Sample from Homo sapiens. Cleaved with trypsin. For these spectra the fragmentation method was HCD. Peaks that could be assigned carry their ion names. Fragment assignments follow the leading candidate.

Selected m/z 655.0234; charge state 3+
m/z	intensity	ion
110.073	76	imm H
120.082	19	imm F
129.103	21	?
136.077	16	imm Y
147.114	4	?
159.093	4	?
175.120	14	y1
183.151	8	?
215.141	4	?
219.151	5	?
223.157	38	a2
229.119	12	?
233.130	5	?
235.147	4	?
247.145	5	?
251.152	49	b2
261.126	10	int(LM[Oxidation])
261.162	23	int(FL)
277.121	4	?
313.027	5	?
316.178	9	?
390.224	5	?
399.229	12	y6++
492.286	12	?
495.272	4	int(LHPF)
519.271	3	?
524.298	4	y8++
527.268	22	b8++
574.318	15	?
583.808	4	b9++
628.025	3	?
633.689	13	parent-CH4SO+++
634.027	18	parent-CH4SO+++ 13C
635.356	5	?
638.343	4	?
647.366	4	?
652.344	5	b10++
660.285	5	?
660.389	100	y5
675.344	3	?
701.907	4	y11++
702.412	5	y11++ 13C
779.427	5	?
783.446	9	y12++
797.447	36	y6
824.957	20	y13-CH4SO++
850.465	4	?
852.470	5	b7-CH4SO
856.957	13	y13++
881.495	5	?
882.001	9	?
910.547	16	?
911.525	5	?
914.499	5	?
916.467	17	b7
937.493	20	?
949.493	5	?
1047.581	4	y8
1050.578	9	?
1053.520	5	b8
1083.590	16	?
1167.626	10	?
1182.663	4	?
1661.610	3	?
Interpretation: HLM[Oxidation]YLLEHLHPFLQR (confident, 99%)
Modifications: oxidation on M3
Calculated mass: 1962.0298 Da
Precursor mass error: +9.4 ppm
Source protein: Beta-1,4-galactosyltransferase 4 (B4GALT4, O60513)
Residues: 136-150
Taxon: Homo sapiens